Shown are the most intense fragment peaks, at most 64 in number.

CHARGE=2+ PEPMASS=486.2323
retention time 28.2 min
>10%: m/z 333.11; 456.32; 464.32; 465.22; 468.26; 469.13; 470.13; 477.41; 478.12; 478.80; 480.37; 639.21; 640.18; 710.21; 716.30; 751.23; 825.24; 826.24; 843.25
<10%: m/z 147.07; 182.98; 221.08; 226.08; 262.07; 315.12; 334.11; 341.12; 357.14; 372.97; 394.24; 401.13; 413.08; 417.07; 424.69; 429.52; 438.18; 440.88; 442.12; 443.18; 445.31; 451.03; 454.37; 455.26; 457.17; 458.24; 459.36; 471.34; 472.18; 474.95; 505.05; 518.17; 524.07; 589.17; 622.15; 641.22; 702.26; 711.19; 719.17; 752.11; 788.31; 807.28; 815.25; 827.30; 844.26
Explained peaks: {"b(5)": 639.21, "precursor-17^2": 478.12, "b(7)": 825.24, "precursor-18^2": 477.41, "y(3)": 333.11, "b(5) isotope": 640.18, "b(7) isotope": 826.24, "b(6)": 710.21, "y(2)": 262.07, "b(6) isotope": 711.19, "b(7)-18": 807.28, "b(5)-17": 622.15, "y(1)": 147.07, "y(3)-18": 315.12, "y(7)": 815.25}
Match: RYGFDADK (near certain)
Calculated mass: 970.4508 Da | Precursor mass error: -0.8 ppm | Explained intensity: 53% | From protein: Mannitol-1-phosphate 5-dehydrogenase (mtlD, Q8XDG9) | Protein positions: 262-269 | Taxon: Escherichia coli | Observed mass: 970.450 Da

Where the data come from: Derived from Escherichia coli. Recorded for this sample: method: C18 nanoLC, Orbitrap Fusion Lumos, positive mode, DDA CID. The peptides result from digestion with trypsin. Fragmentation type: CID. The fragment scans are low resolution (about ±0.5 m/z).